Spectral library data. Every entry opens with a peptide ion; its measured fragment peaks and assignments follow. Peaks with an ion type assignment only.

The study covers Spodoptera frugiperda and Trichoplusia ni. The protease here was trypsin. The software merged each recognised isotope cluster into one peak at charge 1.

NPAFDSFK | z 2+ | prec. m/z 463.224
120.081 (100) [imm(F)]
129.102 (80) [y1-H2O]
130.086 (52) [y1-NH3]
141.102 (20) [internal PA-CO]
147.113 (79) [y1]
169.097 (16) [internal PA]
184.108 (10) [a2]
191.118 (6) [internal AF-CO]
195.076 (19) [b2-NH3]
212.103 (18) [b2]
219.113 (5) [internal AF]
266.113 (12) [b3-NH3]
283.142 (7) [b3]
294.181 (25) [y2]
332.124 (7) [internal FDS-H2O]
350.135 (8) [internal FDS]
381.213 (57) [y3]
431.194 (7) [internal PAFD]
478.228 (7) [y4-H2O]
496.240 (42) [y4]
643.308 (31) [y5]
714.344 (39) [y6]
811.400 (24) [y7]
Conf.: 0.99

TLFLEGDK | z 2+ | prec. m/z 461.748
120.081 (29) [imm(F)]
129.102 (11) [y1-H2O]
130.087 (6) [y1-NH3]
147.113 (12) [y1]
187.144 (100) [a2]
197.128 (4) [b2-H2O]
215.139 (18) [b2]
233.165 (17) [internal LF-CO]
243.134 (3) [internal LE]
244.130 (1) [y2-H2O]
261.160 (10) [internal LF]
262.140 (5) [y2]
284.088 (2) [internal EGD-H2O]
302.098 (2) [internal EGD]
319.161 (22) [y3]
390.204 (2) [internal FLE]
415.182 (2) [internal LEGD]
430.193 (11) [y4-H2O]
448.204 (16) [y4]
561.287 (12) [y5]
708.356 (32) [y6]
821.441 (2) [y7]
Conf.: 0.99

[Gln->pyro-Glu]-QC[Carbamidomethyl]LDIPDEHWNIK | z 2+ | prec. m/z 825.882
110.072 (13) [imm(H)]
129.102 (12) [y1-H2O]
130.086 (10) [y1-NH3]
147.113 (15) [y1]
244.074 (18) [a2]
272.070 (100) [b2]
342.129 (6) [internal PDE]
357.159 (19) [a3]
374.241 (7) [y3]
385.154 (47) [b3]
479.188 (13) [internal PDEH]
500.180 (40) [b4]
560.320 (16) [y4]
665.267 (17) [internal PDEHW]
697.378 (9) [y5]
779.308 (22) [internal PDEHWN]
941.446 (5) [y7]
1038.500 (77) [y8]
Conf.: 0.99